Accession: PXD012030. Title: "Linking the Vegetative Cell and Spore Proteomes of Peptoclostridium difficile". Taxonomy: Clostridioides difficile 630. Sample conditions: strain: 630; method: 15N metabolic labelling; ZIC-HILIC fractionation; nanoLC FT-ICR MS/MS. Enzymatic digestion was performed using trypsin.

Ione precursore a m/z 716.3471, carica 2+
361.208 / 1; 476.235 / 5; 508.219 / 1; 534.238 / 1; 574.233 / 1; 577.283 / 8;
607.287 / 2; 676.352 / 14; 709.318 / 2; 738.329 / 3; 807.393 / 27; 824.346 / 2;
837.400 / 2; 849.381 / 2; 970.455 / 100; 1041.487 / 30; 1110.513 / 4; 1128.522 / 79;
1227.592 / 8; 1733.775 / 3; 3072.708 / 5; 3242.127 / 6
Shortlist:
#1 GFVSAYMVTDVDK: 0.99
Calculated mass: 1430.6752 Da
Intensity explained: 92%
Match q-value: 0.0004
Protein's organism: Clostridioides difficile
Precursor neutral mass: 1430.680 Da
Stretches of unproven order: G1-F2, V11-K13
Peak annotations: 361.21 y3 | 476.24 y4 | 577.28 y5 | 607.29 b6-H2O | 676.35 y6 | 738.33 b7-H2O | 807.39 y7 | 837.40 b8-H2O | 970.46 y8 | 1041.49 y9 | 1110.51 y10-H2O | 1128.52 y10 | 1227.59 y11